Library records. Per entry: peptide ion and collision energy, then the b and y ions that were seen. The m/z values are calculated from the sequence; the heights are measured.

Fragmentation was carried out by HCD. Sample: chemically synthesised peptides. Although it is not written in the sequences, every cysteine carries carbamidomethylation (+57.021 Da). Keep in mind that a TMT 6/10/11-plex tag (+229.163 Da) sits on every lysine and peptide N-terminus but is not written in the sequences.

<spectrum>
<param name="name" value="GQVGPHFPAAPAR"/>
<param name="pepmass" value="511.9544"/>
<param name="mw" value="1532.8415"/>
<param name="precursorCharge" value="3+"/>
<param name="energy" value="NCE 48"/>
<mz_array>175.119 246.156 287.192 291.672 343.209 403.230 414.246 415.250 476.764 485.283 514.319 571.340 582.336 668.393 729.404 805.452</mz_array>
<intensity_array>3201 100 1300 100 1300 500 1300 9800 100 1300 2300 10000 3799 300 500 200</intensity_array>
<ion>"y1" "y2" "b1" "y6(2+)" "y3" "b6(2+)" "y4" "b2" "b7(2+)" "y5" "b3" "b4" "y6" "b5" "y7" "b6"</ion>
</spectrum>

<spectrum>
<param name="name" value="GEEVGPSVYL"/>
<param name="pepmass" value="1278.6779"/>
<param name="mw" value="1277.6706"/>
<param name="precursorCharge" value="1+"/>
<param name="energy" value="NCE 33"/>
<mz_array>287.192 416.234 545.277 578.318 644.345 701.367 798.419 885.452 984.520 1147.583</mz_array>
<intensity_array>400 2500 10000 300 7700 5698 600 4399 4099 2100</intensity_array>
<ion>"b1" "b2" "b3" "y5" "b4" "b5" "b6" "b7" "b8" "b9"</ion>
</spectrum>

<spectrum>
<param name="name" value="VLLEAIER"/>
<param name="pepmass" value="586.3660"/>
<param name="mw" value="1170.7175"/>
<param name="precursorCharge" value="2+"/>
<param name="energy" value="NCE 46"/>
<mz_array>175.119 304.162 329.239 417.246 442.323 488.283 555.407 617.325 684.449 730.409 755.486 843.493 868.570</mz_array>
<intensity_array>10000 1000 5601 600 6001 3401 4500 700 8901 1100 3401 1600 100</intensity_array>
<ion>"y1" "y2" "b1" "y3" "b2" "y4" "b3" "y5" "b4" "y6" "b5" "y7" "b6"</ion>
</spectrum>

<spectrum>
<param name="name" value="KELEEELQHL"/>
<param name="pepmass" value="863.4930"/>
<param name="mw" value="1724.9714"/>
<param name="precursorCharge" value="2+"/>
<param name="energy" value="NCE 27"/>
<mz_array>269.161 397.219 510.303 587.428 608.845 639.346 665.387 716.471 729.416 768.389 797.946 829.555 958.597 1010.515 1087.640 1139.558 1216.682 1329.767 1457.825</mz_array>
<intensity_array>7002 1000 700 400 600 400 1500 300 7998 400 10000 200 500 200 500 100 800 1100 2800</intensity_array>
<ion>"y2" "y3" "y4" "b1" "b6(2+)" "y5" "b7(2+)" "b2" "b8(2+)" "y6" "b9(2+)" "b3" "b4" "y8" "b5" "y9" "b6" "b7" "b8"</ion>
</spectrum>